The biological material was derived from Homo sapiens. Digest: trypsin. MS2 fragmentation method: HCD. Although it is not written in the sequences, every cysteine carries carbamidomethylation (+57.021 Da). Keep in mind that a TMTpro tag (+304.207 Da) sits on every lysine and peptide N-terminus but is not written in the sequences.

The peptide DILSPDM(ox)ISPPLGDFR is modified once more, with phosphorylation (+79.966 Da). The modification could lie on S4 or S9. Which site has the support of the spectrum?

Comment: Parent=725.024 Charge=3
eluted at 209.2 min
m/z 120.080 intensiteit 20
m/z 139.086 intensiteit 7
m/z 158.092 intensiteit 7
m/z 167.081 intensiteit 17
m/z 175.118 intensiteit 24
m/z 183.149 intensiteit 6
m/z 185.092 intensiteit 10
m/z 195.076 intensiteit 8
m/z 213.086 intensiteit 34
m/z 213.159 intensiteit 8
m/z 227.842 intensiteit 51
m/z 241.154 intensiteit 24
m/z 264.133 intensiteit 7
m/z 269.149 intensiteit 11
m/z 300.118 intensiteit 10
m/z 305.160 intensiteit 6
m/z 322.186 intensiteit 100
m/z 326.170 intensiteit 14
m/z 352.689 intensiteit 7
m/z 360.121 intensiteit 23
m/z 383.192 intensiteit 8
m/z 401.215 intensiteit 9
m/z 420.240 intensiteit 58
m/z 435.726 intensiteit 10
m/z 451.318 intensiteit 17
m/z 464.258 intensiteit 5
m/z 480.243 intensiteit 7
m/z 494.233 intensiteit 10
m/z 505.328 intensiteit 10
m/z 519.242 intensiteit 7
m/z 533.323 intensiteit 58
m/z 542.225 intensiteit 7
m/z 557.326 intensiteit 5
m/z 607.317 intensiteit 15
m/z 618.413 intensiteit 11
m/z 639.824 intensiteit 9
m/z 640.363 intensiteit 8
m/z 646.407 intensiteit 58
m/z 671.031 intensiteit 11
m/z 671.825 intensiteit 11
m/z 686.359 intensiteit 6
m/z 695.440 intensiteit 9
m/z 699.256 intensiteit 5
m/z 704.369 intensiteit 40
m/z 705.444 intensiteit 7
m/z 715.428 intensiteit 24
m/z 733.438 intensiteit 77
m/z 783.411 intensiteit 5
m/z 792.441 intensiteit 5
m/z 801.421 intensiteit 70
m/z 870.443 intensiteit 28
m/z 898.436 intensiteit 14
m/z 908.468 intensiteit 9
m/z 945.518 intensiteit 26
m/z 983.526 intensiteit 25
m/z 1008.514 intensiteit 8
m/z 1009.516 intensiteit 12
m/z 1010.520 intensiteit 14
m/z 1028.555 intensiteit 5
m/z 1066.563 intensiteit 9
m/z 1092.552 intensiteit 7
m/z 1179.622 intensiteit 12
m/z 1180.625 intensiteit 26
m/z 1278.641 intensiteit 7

The ions b4+ at 733.438, b6+ at 945.518 and b7+ at 1092.552 fit S9 and not S4. The answer is S9, corresponding to DILSPDM(ox)IS(ph)PPLGDFR.

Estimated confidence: 99%
Peak labels: 322.186 y2+ | 733.438 b4+ | 801.421 y7+ | 533.323 b2+ | 420.240 b1+ | 646.407 b3+ | 704.369 y6+ | 213.086 internal-PD | 870.443 y8-H3PO4+ | 945.518 b6+ | 983.526 y9-H3PO4+ | 715.428 b4-H2O+ | 175.118 y1+ | 360.121 internal-PDM(ox) | 120.080 immonium F | 167.081 internal-SP-H2O | 607.317 y5+ | 618.413 a3+ | 671.825 y12-H3PO4++ | 505.328 a2+ | 435.726 y8-H3PO4++ | 300.118 internal-SPD | 494.233 y4+ | 185.092 internal-SP | 401.215 y7++ | 383.192 internal-PLGD | 705.444 a4+ | 158.092 y1-NH3+ | 1092.552 b7+ | 480.243 internal-PPLGD | 352.689 y6++ | 686.359 y6-H2O+ | 305.160 y2-NH3+ | 1028.555 b7-CH4SO+ | 783.411 y7-H2O+